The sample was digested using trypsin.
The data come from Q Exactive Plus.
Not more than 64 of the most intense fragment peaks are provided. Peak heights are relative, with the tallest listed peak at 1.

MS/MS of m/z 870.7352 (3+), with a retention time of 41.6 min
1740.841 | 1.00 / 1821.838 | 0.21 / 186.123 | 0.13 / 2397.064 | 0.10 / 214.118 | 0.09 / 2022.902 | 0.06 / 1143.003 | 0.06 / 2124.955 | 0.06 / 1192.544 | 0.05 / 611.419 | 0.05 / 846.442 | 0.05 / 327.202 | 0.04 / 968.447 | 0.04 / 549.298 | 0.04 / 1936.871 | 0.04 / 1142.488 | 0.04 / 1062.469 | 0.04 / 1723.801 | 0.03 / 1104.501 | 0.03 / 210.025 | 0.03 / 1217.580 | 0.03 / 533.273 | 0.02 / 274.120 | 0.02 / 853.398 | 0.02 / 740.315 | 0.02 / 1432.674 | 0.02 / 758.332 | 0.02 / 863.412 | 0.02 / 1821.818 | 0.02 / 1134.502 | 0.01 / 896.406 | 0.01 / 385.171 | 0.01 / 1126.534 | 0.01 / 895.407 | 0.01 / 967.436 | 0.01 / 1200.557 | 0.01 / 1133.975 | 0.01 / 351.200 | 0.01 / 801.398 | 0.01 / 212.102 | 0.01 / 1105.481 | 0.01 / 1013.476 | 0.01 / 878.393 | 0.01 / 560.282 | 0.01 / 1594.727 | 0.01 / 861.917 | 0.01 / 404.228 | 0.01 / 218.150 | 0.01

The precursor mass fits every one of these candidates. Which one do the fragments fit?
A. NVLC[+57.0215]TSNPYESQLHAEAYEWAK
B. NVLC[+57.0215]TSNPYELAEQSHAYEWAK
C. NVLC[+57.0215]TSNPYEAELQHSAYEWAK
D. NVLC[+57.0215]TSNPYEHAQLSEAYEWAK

A fits best.

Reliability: 99%
What each peak is: 218.150 y2, 404.228 y3, 533.273 y4, 896.406 y7, 967.436 y8, 1104.501 y9, 1217.580 y10, 1432.674 y12, 1821.838 y15, 968.447 y16(2+), 2022.902 y17, 1062.469 y18(2+), 1142.488 y19(2+), 2397.064 y20, 214.118 b2, 327.202 b3, 878.393 y7-H2O, 1200.557 y10-NH3, 1133.975 y19-NH3(2+), 186.123 a2